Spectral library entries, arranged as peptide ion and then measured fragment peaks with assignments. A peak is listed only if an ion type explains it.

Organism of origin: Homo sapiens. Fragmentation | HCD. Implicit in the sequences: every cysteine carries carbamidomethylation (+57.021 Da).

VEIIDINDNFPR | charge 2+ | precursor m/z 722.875
120.0805 : 4.3 = immonium F
175.1196 : 4.6 = y1
199.1806 : 18.6 = int. II-CO
201.1229 : 27.2 = a2
215.1382 : 5.8 = int. EI-CO
227.1748 : 13.6 = int. II
229.1181 : 100.0 = b2
243.1338 : 3.4 = int. EI
272.1713 : 18.8 = y2
342.2018 : 59.4 = b3
419.2366 : 4.1 = y3
533.2836 : 15.0 = y4
648.3075 : 4.2 = y5
762.3553 : 35.3 = y6
875.4344 : 12.9 = y7
990.4677 : 48.3 = y8
1086.5161 : 5.7 = y9-NH3
1103.5358 : 27.0 = y9
1216.6230 : 6.6 = y10
Est. probability: 99%

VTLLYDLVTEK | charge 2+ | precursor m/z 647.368
129.1024 : 14.2 = y1-H2O
130.0865 : 7.5 = y1-NH3
136.0758 : 11.1 = immonium Y
147.1129 : 18.3 = y1
173.1286 : 50.4 = a2
183.1130 : 63.9 = b2-H2O
185.1651 : 5.0 = int. LV-CO
187.1443 : 27.3 = int. TL-CO
197.1287 : 4.8 = int. TL-H2O
199.1807 : 29.9 = int. LL-CO
201.1235 : 38.3 = b2
203.1029 : 3.2 = int. TE-CO
213.1602 : 6.0 = int. LV
215.1393 : 20.5 = int. TL
227.1755 : 10.9 = int. LL
229.1176 : 6.5 = int. DL
231.0978 : 5.5 = int. TE
258.1444 : 10.5 = y2-H2O
276.1552 : 9.5 = y2
279.0980 : 7.1 = int. YD
296.1971 : 100.0 = b3-H2O
310.2125 : 4.0 = int. TLL-H2O
314.2076 : 13.9 = b3
328.1866 : 7.5 = int. DLV
328.2233 : 9.8 = int. TLL
359.1940 : 4.1 = y3-H2O
377.2032 : 60.2 = y3
392.1815 : 28.9 = int. LYD
429.2333 : 3.1 = int. DLVT
458.2596 : 4.0 = y4-H2O
476.2731 : 20.4 = y4
491.2513 : 4.6 = int. YDLV
505.2661 : 8.7 = int. LLYD
572.3397 : 3.1 = b5-H2O
589.3559 : 31.8 = y5
687.3651 : 3.7 = b6-H2O
704.3836 : 37.7 = y6
849.4279 : 3.2 = y7-H2O
867.4459 : 82.4 = y7
980.5295 : 42.2 = y8
1093.6139 : 20.4 = y9
1194.6637 : 4.9 = y10
Est. probability: 99%

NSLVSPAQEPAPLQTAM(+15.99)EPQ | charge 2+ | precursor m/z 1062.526
130.0496 : 5.7 = y1-NH3
147.0768 : 23.8 = y1
201.1223 : 1.4 = int. SL
202.0831 : 3.8 = b2
227.1033 : 4.7 = y2-NH3
244.1295 : 100.0 = y2
277.0859 : 3.4 = int. M(+15.99)E
287.1718 : 4.9 = a3
297.1562 : 5.6 = b3-H2O
315.1663 : 18.3 = b3
355.1615 : 3.8 = y3-H2O
373.1709 : 4.7 = y3
384.1877 : 3.9 = int. SPAQ
414.2350 : 8.3 = b4
426.1997 : 7.5 = int. PAQE
483.2548 : 3.8 = b5-H2O
501.2647 : 6.0 = b5
507.2895 : 1.4 = int. PAPLQ
520.2087 : 4.3 = y4
591.2390 : 1.7 = y5
594.2881 : 4.8 = int. PAQEPA
658.3248 : 1.2 = int. PLQTAM(+15.99)
669.3578 : 1.4 = b7
692.2875 : 1.6 = y6
797.4108 : 3.6 = b8
820.3571 : 1.2 = y7
908.4460 : 3.6 = b9-H2O
909.4323 : 5.2 = b9-NH3
926.4616 : 11.3 = b9
1030.4869 : 10.4 = y9
1076.5306 : 1.3 = b11-H2O
1084.4961 : 1.9 = y10-NH3
1094.5530 : 7.6 = b11
1180.5748 : 1.5 = y11-H2O
1198.5822 : 13.5 = y11
1304.6726 : 1.7 = b13
1327.6106 : 3.3 = y12
1604.8234 : 1.2 = b16
1623.7385 : 4.4 = y15
1710.7816 : 3.5 = y16
1880.8707 : 3.4 = b18
Est. probability: 99%